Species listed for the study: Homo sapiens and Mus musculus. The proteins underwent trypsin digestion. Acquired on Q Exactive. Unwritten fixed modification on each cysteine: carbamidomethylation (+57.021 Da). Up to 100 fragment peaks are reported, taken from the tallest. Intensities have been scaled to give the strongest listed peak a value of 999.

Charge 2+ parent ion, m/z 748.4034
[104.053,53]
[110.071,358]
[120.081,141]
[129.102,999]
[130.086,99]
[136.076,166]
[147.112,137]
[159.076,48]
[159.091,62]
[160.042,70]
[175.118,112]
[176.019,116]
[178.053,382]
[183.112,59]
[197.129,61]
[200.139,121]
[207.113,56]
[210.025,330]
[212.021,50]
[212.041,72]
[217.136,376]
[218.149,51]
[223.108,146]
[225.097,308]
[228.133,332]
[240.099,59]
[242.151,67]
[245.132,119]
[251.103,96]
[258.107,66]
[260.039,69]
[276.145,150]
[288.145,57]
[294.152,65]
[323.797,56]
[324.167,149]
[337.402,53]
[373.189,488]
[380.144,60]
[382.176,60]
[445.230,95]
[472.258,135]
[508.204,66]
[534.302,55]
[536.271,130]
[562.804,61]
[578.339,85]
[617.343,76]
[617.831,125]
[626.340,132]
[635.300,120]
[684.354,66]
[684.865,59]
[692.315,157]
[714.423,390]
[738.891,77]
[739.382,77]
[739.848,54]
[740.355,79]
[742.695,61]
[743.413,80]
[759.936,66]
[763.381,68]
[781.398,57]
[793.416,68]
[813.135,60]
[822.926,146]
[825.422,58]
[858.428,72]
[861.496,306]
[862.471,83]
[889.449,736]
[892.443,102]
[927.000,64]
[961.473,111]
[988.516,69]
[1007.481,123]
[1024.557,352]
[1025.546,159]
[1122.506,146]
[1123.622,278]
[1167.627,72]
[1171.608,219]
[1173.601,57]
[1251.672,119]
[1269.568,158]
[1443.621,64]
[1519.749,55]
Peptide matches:
1) MIQVYFPKEGRK (0.90)
Theoretical neutral mass: 1494.8017 Da; Mass error: -6.3 ppm; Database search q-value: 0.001; Protein: Small ribosomal subunit protein mS22 (MRPS22, P82650); Protein positions: 192-203; Neutral mass: 1494.792 Da; Residues the ladder does not order: M1-I2, P7-R11
Peaks accounted for:
immonium M: 104.053
immonium F: 120.081
y1-H2O+: 129.102
y1-NH3+: 130.086
immonium Y: 136.076
y1+: 147.112
a2+: 217.136
b2+: 245.132
b3+: 373.189
b4+: 472.258
y10-H2O++: 617.343
y10-NH3++: 617.831
y10++: 626.340
y6+: 714.423
y7+: 861.496
y8+: 1024.557
y9+: 1123.622
y10+: 1251.672